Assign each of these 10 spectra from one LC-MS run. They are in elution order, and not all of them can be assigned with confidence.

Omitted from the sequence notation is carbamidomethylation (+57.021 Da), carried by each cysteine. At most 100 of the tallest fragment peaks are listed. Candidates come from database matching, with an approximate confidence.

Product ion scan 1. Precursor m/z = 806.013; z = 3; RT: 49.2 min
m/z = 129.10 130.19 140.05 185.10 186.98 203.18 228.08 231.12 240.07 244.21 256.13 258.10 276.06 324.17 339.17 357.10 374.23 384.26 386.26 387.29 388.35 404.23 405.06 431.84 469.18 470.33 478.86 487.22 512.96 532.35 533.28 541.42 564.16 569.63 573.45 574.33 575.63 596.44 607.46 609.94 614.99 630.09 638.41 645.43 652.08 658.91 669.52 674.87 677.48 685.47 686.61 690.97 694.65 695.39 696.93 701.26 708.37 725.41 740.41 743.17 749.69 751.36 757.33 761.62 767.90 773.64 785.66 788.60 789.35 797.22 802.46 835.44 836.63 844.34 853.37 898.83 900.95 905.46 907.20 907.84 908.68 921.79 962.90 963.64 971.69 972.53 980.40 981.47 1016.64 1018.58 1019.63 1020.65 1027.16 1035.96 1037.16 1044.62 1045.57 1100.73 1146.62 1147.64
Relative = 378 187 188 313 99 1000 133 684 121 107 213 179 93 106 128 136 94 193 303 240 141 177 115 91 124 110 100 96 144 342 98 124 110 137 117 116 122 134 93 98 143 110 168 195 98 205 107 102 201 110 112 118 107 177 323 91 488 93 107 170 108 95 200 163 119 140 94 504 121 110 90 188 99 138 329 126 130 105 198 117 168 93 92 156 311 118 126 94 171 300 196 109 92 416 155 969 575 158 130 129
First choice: TEGS[Phospho]EQEGENEKDEEIKQEK
Certainty: 98%
Bond coverage: 11 of 19
Matched peaks: 129.10: y1-H2O, 203.18: a2, 231.12: b2, 276.06: y2, 404.23: y3, 532.35: y4, 533.28: y4 iso1, 638.41: y10(2+), 645.43: y5, 695.39: y11(2+), 696.93: y18-H3PO4(3+), 708.37: b13-H3PO4(2+), 773.64: p-H3PO4(3+), 788.60: y13(2+), 853.37: y14(2+), 1018.58: y8, 1019.63: y8 iso1, 1044.62: y18-H3PO4(2+), 1146.62: y9

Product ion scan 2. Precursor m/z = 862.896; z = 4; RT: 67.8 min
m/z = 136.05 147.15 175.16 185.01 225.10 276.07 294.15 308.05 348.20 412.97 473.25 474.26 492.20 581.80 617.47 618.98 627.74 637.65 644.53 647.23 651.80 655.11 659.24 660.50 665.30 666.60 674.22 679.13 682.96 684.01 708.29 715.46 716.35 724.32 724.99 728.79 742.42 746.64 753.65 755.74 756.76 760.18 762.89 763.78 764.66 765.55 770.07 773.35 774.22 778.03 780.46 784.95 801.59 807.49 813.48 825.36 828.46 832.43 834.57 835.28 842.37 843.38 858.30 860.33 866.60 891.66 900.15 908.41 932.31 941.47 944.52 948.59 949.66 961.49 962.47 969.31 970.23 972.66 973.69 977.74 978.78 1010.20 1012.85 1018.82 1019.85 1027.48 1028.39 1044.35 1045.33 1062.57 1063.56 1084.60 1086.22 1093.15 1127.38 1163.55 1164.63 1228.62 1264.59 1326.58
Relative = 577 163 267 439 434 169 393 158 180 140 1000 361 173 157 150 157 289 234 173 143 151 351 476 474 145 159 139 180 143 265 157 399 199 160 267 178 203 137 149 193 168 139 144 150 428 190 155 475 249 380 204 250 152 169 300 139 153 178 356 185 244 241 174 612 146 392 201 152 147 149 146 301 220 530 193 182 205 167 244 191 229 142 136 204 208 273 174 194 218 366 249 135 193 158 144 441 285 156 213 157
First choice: SHS[Phospho]HSAATRPTLNNINNTGMTTTTSNGEPNSR
Certainty: 65%
Alternatives: S[Phospho]HSHSAATRPTLNNINNTGMTTTTSNGEPNSR (confidence 15%); SHSHS[Phospho]AATRPTLNNINNTGMTTTTSNGEPNSR (confidence 10%)
Too few site-determining ions to place the modification firmly.
Matched peaks (first sequence): 175.16: y1, 225.10: b2, 294.15: b3-H3PO4, 473.25: y4, 474.26: y4 iso1, 659.24: y6, 773.35: y7, 774.22: y7 iso1, 778.03: b14(2+), 834.57: y16(2+) or b15(2+), 842.37: y8-H2O or b16-H3PO4(2+), 860.33: y8, 891.66: b16(2+) or y17(2+), 948.59: b17(2+), 961.49: y9, 962.47: y9 iso1, 1027.48: b19(2+), 1062.57: y10, 1063.56: y10 iso1, 1093.15: b20(2+), 1163.55: y11, 1164.63: y11 iso1, 1228.62: b12-H3PO4, 1264.59: y12, 1326.58: b12

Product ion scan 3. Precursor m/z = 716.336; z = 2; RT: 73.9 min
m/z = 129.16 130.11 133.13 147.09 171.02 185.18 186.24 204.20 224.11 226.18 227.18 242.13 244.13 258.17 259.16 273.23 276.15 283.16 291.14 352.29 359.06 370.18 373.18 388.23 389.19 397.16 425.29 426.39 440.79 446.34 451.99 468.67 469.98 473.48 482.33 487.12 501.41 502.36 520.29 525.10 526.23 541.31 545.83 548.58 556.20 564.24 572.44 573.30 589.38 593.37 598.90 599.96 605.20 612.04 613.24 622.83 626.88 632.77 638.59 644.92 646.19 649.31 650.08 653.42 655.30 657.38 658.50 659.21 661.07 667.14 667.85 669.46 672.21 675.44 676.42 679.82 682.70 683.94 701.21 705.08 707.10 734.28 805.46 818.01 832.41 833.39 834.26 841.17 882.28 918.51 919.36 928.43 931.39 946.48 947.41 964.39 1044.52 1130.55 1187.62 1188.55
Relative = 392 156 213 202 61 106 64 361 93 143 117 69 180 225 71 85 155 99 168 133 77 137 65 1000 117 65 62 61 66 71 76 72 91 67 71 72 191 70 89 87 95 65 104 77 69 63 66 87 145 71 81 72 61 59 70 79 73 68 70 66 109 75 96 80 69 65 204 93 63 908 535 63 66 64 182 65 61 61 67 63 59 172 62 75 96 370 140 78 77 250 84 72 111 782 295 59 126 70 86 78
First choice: S[Phospho]SERYEVLPSGK
Certainty: 70%
Alternatives: SS[Phospho]ERYEVLPSGK (confidence 25%)
Too few site-determining ions to place the modification firmly.
Matched peaks (first sequence): 129.16: y1-H2O, 147.09: y1, 204.20: y2, 273.23: y3-H2O, 291.14: y3, 370.18: y4-H2O, 388.23: y4, 389.19: y4 iso1, 501.41: y5, 502.36: y5 iso1, 525.10: y9(2+), 589.38: y10(2+), 605.20: b5-H3PO4, 667.14: p-H3PO4(2+), 734.28: b6-H3PO4, 832.41: b6, 833.39: b7-H3PO4, 834.26: b7-H3PO4 iso1, 931.39: b7, 946.48: b8-H3PO4, 947.41: b8-H3PO4 iso1, 1044.52: b8, 1130.55: b10-H3PO4, 1187.62: b11-H3PO4, 1188.55: b11-H3PO4 iso1

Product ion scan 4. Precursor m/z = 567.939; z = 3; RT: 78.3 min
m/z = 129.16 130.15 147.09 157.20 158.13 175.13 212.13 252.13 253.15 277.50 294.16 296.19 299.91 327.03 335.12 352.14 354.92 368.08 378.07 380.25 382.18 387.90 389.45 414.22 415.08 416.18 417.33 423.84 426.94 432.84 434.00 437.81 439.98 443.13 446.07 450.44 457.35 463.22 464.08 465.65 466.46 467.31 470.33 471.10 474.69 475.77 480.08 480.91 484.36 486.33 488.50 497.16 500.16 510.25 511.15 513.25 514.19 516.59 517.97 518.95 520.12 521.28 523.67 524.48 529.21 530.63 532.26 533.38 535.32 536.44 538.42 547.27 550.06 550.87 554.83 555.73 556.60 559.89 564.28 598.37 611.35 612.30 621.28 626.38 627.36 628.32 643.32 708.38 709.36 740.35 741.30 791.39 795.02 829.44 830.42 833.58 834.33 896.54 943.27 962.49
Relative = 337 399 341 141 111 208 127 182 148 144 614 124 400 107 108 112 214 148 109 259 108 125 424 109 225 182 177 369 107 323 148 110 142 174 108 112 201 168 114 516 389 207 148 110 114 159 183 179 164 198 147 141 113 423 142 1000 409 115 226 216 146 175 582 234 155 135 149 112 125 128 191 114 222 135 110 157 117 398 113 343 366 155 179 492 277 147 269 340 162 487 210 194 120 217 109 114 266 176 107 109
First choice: LRENLNSS[Phospho]PTSEFK
Certainty: 85%
Alternatives: LRENLNS[Phospho]SPTSEFK (confidence 15%)
Too few site-determining ions to place the modification firmly.
Bond coverage: 10 of 13
Matched peaks (first sequence): 129.16: y1-H2O, 147.09: y1, 252.13: b2-H2O, 294.16: y2, 382.18: b3-NH3, 414.22: b7(2+), 432.84: y8-H3PO4(2+), 510.25: y4, 511.15: y4 iso1, 513.25: b4, 514.19: b4 iso1, 535.32: p-H3PO4(3+), 611.35: y5, 612.30: y5 iso1, 626.38: b5, 708.38: y6, 709.36: y6 iso1, 740.35: b6, 741.30: b6 iso1, 795.02: y13(2+)

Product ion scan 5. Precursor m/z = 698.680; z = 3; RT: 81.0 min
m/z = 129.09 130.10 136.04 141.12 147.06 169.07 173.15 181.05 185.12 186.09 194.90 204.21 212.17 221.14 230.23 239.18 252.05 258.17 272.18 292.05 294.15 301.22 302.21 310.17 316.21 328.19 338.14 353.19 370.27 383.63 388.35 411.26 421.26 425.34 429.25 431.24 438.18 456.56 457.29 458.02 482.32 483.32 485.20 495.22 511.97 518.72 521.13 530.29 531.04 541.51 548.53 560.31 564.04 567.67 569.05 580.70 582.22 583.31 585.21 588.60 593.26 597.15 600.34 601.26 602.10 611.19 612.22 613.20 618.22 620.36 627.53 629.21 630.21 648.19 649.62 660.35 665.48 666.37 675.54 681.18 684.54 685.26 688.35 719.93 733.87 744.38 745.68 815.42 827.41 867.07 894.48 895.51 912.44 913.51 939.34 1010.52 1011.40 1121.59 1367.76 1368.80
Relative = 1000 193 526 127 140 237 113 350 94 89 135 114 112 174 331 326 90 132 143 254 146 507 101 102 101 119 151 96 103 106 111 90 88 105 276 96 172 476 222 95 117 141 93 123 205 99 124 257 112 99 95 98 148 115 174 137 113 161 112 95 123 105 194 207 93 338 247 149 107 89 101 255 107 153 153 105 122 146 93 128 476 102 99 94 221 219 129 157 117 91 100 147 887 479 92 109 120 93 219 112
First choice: YQHTVPETKPAFNLS[Phospho]PGK
Certainty: 99%
Bond coverage: 7 of 17
Matched peaks: 129.09: y1-H2O, 136.04: Imm-Y, 147.06: y1, 204.21: y2, 301.22: y3, 370.27: y4-H3PO4, 411.26: b3-H2O, 429.25: b3, 483.32: y5-H3PO4, 530.29: b4, 620.36: y11(2+), 666.37: p-H3PO4(3+), 684.54: y13-H3PO4(2+) or y12(2+), 744.38: y7-H3PO4, 815.42: y8-H3PO4, 827.41: a7, 1010.52: y9, 1367.76: y13-H3PO4, 1368.80: y13-H3PO4 iso1

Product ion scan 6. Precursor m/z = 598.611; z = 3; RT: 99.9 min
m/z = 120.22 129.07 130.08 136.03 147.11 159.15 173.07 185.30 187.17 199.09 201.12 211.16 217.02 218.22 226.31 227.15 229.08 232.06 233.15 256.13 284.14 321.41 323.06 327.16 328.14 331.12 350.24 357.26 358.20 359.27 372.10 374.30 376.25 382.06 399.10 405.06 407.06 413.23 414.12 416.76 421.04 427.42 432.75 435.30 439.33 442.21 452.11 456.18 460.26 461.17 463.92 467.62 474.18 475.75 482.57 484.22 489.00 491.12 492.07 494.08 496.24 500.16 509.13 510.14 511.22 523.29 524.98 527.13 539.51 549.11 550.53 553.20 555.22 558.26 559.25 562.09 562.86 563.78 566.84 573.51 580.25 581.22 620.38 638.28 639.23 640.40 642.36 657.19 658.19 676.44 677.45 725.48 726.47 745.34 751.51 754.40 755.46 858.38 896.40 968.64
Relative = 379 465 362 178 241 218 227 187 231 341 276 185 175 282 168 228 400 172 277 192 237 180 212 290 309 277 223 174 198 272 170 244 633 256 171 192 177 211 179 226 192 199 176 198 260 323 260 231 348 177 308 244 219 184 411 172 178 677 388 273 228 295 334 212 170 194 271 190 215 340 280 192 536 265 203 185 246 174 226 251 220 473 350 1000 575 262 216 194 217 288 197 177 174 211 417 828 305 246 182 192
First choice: EGT[Phospho]PKTDSFIFDGTAK
Certainty: 75%
Alternatives: EGTPKTDS[Phospho]FIFDGTAK (confidence 15%); EGTPKT[Phospho]DSFIFDGTAK (confidence 10%)
Too few site-determining ions to place the modification firmly.
Matched peaks (first sequence): 120.22: Imm-F, 129.07: y1-H2O, 147.11: y1, 159.15: a2, 187.17: b2, 218.22: y2, 376.25: y4, 491.12: y5, 638.28: y6, 751.51: y7, 896.40: b8

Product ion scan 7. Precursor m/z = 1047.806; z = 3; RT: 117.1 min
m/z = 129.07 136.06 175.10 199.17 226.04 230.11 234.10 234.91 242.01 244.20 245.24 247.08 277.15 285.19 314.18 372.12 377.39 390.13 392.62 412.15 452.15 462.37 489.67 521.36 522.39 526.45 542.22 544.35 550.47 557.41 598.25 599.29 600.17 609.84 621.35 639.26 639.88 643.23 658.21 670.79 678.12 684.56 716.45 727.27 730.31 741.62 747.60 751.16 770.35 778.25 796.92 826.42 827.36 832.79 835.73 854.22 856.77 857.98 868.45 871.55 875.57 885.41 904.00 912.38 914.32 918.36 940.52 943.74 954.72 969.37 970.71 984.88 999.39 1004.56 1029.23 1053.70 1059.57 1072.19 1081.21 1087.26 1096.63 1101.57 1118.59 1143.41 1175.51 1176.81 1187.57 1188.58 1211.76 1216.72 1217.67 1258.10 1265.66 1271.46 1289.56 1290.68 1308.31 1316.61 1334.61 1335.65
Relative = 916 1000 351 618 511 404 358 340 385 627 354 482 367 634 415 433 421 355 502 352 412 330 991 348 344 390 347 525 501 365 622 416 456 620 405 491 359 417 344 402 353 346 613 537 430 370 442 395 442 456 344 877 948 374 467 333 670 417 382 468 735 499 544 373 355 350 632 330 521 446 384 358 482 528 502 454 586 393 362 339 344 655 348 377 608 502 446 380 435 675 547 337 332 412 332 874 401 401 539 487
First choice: RKPTDLDNFEYDESPSFTNMDLTT[Phospho]PK
Certainty: 90%
Alternatives: RKPTDLDNFEYDESPSFTNMDLT[Phospho]TPK (confidence 10%)
Too few site-determining ions to place the modification firmly.
Bond coverage: 9 of 25
Matched peaks (first sequence): 129.07: a1 or y1-H2O, 136.06: Imm-Y, 244.20: y2, 285.19: b2, 639.26: y5, 826.42: b7, 885.41: y7, 940.52: b8, 999.39: y8, 1072.19: b18(2+), 1101.57: y18(2+), 1216.72: b10, 1217.67: b10 iso1, 1334.61: y11, 1335.65: y11 iso1

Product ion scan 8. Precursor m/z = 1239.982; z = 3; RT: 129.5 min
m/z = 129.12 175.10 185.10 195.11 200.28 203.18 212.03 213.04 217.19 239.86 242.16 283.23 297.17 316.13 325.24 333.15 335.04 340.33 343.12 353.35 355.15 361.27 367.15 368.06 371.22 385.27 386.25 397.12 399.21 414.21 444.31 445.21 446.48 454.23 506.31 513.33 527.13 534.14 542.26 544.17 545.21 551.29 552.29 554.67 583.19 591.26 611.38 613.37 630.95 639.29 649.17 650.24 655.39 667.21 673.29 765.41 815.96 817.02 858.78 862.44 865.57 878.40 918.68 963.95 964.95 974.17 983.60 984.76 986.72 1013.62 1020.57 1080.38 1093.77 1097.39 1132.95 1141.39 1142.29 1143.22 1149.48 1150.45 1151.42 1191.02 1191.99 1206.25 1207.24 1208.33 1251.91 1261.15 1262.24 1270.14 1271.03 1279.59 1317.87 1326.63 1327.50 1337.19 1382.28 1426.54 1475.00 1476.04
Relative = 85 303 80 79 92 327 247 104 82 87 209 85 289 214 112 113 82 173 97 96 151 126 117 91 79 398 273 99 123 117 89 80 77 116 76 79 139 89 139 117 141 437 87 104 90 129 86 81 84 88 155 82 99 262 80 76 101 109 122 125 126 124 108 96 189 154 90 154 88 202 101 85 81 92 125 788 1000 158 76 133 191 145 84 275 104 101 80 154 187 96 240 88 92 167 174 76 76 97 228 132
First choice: MALQTQPAQLQEPQEPLSTLRPVSNPTIPS[Phospho]PLR
Certainty: 98%
Bond coverage: 9 of 32
Matched peaks: 175.10: y1, 185.10: b2-H2O, 203.18: b2, 316.13: b3, 325.24: y5(2+), 385.27: y3, 444.31: b4, 454.23: y4-H3PO4, 545.21: b5, 551.29: y5-H3PO4, 649.17: y5, 650.24: y5 iso1, 673.29: b6, 765.41: y7-H3PO4, 862.44: y8-H3PO4, 1141.39: y20(2+) or y21-H3PO4(2+), 1270.14: b23-H2O(2+) or y23-H3PO4(2+), 1475.00: y26(2+)

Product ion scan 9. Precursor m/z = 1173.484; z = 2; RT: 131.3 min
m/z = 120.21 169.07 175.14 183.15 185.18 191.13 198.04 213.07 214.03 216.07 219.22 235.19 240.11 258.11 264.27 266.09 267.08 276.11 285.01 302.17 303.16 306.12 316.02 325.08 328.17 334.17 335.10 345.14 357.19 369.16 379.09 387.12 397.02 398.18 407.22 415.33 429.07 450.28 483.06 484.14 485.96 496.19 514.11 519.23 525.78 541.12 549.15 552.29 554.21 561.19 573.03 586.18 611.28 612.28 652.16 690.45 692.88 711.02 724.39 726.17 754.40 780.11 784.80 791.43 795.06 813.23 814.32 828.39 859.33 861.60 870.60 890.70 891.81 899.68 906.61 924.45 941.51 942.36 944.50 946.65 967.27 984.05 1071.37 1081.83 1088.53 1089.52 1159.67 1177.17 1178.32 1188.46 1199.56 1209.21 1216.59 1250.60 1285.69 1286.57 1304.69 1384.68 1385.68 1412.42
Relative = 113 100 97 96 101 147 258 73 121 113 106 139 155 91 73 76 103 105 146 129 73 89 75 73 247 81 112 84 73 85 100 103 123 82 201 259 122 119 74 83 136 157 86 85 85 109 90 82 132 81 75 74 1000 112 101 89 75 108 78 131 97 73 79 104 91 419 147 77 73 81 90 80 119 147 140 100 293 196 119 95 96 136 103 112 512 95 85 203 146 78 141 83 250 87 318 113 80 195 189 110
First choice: GSAFSPDDSVS[Phospho]QFQSDGFMTR
Certainty: 40%
Alternatives: GSAFSPDDS[Phospho]VSQFQSDGFMTR (confidence 35%); GSAFS[Phospho]PDDSVSQFQSDGFMTR (confidence 25%)
Too few site-determining ions to place the modification firmly.
Matched peaks (first sequence): 120.21: Imm-F, 175.14: y1, 198.04: b3-H2O, 216.07: b3, 276.11: y2, 335.10: a4, 345.14: b4-H2O, 407.22: y3, 450.28: b5, 519.23: a6, 554.21: y4, 611.28: y5, 612.28: y5 iso1, 813.23: y7, 814.32: y7 iso1, 924.45: y8-NH3, 941.51: y8, 942.36: y8 iso1, 1088.53: y9, 1089.52: y9 iso1, 1199.56: y10-NH3, 1216.59: y10, 1285.69: y11-H3PO4, 1286.57: y11-H3PO4 iso1, 1384.68: y12-H3PO4, 1385.68: y12-H3PO4 iso1

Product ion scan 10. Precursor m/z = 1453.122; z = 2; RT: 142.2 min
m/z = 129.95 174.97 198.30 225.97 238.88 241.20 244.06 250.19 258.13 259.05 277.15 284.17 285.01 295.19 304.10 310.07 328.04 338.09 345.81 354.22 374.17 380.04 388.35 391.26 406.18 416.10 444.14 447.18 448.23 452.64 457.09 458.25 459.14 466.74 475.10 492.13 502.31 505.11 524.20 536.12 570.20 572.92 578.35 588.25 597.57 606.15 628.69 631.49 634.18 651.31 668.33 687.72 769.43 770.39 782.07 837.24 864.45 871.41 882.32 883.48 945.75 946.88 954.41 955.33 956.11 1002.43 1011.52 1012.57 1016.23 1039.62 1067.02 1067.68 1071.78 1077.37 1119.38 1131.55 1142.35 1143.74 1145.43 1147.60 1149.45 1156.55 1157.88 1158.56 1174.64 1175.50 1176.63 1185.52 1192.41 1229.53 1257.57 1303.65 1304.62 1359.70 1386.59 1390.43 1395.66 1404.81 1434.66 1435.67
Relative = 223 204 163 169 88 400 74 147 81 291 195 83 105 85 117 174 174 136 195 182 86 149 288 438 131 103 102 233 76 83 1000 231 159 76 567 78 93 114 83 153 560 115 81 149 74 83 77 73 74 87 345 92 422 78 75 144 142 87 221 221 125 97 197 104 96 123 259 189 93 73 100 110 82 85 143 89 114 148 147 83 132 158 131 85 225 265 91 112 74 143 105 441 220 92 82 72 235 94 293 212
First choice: [Acetyl]-SEESLFESS[Phospho]PQKMEYEITNYSER
Certainty: 55%
Alternatives: [Acetyl]-SEESLFES[Phospho]SPQKMEYEITNYSER (confidence 45%)
Too few site-determining ions to place the modification firmly.
Matched peaks (first sequence): 129.95: b1, 174.97: y1, 241.20: b2-H2O, 259.05: b2, 304.10: y2, 374.17: y3-NH3, 388.35: b3, 391.26: y3, 447.18: a4, 457.09: b4-H2O, 458.25: b4-H2O iso1, 475.10: b4, 570.20: b5-H2O, 588.25: b5, 651.31: y5-NH3, 668.33: y5, 769.43: y6, 770.39: y6 iso1, 782.07: y12(2+), 864.45: b7, 882.32: y7, 1011.52: y8, 1012.57: y8 iso1, 1156.55: y9-H2O, 1174.64: y9, 1303.65: y10, 1304.62: y10 iso1, 1434.66: y11, 1435.67: y11 iso1

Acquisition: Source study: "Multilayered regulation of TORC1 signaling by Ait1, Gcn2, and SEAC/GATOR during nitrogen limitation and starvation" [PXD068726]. This sample is of Saccharomyces cerevisiae origin. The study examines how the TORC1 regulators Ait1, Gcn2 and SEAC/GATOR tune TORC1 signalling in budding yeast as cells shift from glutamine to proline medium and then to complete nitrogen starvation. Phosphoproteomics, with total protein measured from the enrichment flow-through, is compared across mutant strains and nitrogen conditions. The peptides come from proteins digested with trypsin. Acquisition was done on Orbitrap Fusion Lumos. The fragment scans are low resolution (about ±0.5 m/z).